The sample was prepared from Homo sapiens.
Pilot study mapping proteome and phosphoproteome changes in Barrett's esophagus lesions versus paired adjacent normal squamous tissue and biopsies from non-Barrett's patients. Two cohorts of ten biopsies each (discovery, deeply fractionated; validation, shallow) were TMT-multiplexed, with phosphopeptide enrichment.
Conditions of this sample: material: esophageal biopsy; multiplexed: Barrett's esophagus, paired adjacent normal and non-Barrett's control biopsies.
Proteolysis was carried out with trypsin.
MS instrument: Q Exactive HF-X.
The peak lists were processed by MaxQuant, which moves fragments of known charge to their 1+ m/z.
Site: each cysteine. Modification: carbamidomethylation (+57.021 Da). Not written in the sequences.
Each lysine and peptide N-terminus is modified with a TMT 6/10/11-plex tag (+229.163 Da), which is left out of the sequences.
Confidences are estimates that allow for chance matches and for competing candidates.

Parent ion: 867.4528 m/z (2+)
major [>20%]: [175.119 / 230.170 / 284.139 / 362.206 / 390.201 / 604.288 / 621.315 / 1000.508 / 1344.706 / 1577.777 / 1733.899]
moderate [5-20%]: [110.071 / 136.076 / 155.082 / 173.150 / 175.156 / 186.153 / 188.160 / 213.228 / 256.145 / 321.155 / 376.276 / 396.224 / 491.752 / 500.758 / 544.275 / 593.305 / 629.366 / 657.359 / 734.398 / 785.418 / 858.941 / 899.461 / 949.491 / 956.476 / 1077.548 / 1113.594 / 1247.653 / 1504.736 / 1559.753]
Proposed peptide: CPGLQNTIPWYR - 99%
Error: -0.7 ppm
Cleavages seen: 9 of 11
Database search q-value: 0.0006
Observed mass: 1732.891 Da
Peak identities: 136.076 [Y immonium], 155.082 [int(PG)], 175.119 [y1+], 230.170 [intact tag], 256.145 [int(PW-CO)], 284.139 [int(PW)], 321.155 [y2-NH3+], 362.206 [a1+], 390.201 [b1+], 396.224 [int(PGLQ)], 544.275 [b3+], 604.288 [y4-NH3+], 621.315 [y4+], 629.366 [a4+], 657.359 [b4+], 734.398 [y5+], 785.418 [b5+], 858.941 [precursor-NH3++], 899.461 [b6+], 949.491 [y7+], 1000.508 [b7+], 1077.548 [y8+], 1113.594 [b8+], 1247.653 [y10+], 1344.706 [y11+], 1733.899 [precursor+]